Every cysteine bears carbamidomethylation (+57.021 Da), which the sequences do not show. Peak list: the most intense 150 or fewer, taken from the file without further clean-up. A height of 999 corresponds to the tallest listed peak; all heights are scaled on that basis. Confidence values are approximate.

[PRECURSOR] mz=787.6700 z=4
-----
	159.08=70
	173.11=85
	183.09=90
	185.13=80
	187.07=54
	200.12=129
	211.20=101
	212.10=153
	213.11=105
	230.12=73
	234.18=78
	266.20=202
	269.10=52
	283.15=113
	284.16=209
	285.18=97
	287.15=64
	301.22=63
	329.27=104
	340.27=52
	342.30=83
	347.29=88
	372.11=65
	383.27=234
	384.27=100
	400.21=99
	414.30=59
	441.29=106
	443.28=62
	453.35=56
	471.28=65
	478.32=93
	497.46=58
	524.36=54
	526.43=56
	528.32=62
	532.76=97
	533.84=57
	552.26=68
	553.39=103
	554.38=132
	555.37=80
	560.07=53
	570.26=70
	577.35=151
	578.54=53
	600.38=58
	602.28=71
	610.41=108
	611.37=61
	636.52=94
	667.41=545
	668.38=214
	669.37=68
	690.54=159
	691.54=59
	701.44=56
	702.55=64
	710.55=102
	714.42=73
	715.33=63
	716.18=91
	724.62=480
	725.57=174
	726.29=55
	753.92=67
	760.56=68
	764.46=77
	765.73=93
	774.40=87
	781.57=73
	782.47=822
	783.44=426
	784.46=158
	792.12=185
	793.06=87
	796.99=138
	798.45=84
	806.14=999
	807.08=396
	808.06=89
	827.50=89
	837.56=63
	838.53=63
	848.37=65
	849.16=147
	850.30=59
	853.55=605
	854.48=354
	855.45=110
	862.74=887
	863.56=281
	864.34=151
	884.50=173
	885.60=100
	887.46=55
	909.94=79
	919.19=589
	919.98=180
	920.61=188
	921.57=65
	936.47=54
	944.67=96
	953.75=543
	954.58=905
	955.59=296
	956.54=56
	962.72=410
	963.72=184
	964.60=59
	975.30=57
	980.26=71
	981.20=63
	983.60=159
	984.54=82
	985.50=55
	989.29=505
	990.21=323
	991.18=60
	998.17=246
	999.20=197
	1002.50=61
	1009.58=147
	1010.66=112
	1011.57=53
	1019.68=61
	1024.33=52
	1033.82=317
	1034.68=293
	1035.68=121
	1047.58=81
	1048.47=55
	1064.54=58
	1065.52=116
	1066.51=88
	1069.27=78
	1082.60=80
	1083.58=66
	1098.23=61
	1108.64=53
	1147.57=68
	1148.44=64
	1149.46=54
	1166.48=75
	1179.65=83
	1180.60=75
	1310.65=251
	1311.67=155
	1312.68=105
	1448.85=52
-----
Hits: {"K[+8.0142]PLMVLFGDVAMHYILSAAQTADGGGLVEK[+8.0142]": "firm, 99%"}
Modifications: a heavy SILAC label on K1 and a heavy SILAC label on K30; Source protein: Exportin-5 (XPO5, Q9HAV4); Protein positions: 285-314; Residues the ladder does not order: K1-P2, G8-D9, G26-L27, E29-K30
Assigned peaks: 284.16 y2, 383.27 y3, 553.39 y5, 610.41 y6, 667.41 y7, 782.47 y8, 853.55 y9, 954.58 y10, 1082.60 y11, 1311.67 y14, 234.18 b2, 347.29 b3, 478.32 b4, 577.35 b5, 690.54 b6, 837.56 b7, 1009.58 b9, 1108.64 b10, 1179.65 b11, 1310.65 b12, 724.62 b13^2, 806.14 b14^2, 862.74 b15^2, 919.19 b16^2, 962.72 b17^2, 998.17 b18^2, 1033.82 b19^2, 266.20 y2-H2O, 764.46 y8-H2O, 936.47 y10-H2O, 1064.54 y11-H2O, 1065.52 y11-NH3, 329.27 b3-H2O, 953.75 b17-H2O^2, 989.29 b18-H2O^2, 578.54 b5+i, 668.38 y7+i, 691.54 b6+i, 783.44 y8+i, 854.48 y9+i, 955.59 y10+i, 1010.66 b9+i, 1066.51 y11-NH3+i, 1083.58 y11+i, 1180.60 b11+i, 1312.68 y14+i

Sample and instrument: Taxonomy: Homo sapiens. The experiment used Orbitrap Fusion as its mass spectrometer. Low-resolution MS/MS; allow 0.5 m/z on fragment masses.